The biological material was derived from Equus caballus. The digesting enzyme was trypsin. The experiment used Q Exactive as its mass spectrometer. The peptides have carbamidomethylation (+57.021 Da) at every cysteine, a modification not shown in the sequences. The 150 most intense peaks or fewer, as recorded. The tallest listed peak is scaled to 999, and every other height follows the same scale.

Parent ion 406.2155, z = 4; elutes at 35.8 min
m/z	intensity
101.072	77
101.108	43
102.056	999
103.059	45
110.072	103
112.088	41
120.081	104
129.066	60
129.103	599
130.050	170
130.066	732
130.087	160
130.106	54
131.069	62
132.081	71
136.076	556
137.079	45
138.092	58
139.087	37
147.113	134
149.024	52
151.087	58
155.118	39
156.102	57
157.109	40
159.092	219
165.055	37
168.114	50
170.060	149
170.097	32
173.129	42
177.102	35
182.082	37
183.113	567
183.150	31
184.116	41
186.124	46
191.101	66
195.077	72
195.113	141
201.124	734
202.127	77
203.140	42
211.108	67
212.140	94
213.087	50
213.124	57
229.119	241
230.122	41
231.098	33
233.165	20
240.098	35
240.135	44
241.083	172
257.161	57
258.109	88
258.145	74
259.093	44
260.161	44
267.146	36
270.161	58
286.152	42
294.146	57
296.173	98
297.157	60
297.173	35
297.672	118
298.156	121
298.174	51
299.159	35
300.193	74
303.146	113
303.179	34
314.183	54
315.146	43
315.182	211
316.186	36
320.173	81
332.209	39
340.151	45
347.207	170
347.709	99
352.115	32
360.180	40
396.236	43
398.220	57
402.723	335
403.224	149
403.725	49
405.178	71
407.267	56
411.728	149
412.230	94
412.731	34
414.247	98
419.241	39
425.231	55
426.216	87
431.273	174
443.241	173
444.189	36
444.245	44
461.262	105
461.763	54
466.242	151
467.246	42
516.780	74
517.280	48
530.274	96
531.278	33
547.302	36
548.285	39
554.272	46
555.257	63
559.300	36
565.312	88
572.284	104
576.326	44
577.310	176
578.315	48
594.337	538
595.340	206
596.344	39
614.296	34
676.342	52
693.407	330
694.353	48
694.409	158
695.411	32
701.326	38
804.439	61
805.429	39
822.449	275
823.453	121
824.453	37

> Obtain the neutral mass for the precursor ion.
Multiplying (m/z − 1.00728) by 4 gives a neutral mass of 1620.833 Da.

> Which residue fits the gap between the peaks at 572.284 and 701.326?
The gap amounts to 129.042; the matching residue is glutamate (E) at residue mass 129.043.

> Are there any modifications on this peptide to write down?
No modification to report.

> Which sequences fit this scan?
* KWQEEVEVYRQK | 0.99

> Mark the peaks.
147.11: y1+
138.09: y2++
431.27: y3+
594.34: y4+
297.67: y4++
693.41: y5+
347.21: y5++
822.45: y6+
411.73: y6++
461.26: y7++
315.18: b2+
443.24: b3+
572.28: b4+
701.33: b5+
129.10: y1-H2O+
130.09: y1-NH3+
257.16: y2-H2O+
258.15: y2-NH3+
414.25: y3-NH3+
576.33: y4-H2O+
577.31: y4-NH3+
804.44: y6-H2O+
805.43: y6-NH3+
402.72: y6-H2O++
516.78: y8-H2O++
298.16: b2-NH3+
425.23: b3-H2O+
426.22: b3-NH3+
554.27: b4-H2O+
555.26: b4-NH3+
101.11: a1+
419.24: int VYR
444.19: int WQE
547.30: int VYRQ
548.29: int EVYR
101.07: immonium Q
102.06: immonium E
112.09: immonium R-NH3
136.08: immonium Y
159.09: immonium W
103.06: immonium E isotope
137.08: immonium Y isotope
298.17: y4++ isotope
299.16: b2-NH3+ isotope
316.19: b2+ isotope
347.71: y5++ isotope
403.22: y6-H2O++ isotope
403.73: y6-H2O++ 2nd isotope
412.23: y6++ isotope
412.73: y6++ 2nd isotope
444.25: b3+ isotope
461.76: y7++ isotope
517.28: y8-H2O++ isotope
578.32: y4-NH3+ isotope
595.34: y4+ isotope
596.34: y4+ 2nd isotope
694.41: y5+ isotope
695.41: y5+ 2nd isotope
823.45: y6+ isotope
824.45: y6+ 2nd isotope

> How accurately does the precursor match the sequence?
That is an error of +4.2 ppm, since the calculated m/z is 406.2138.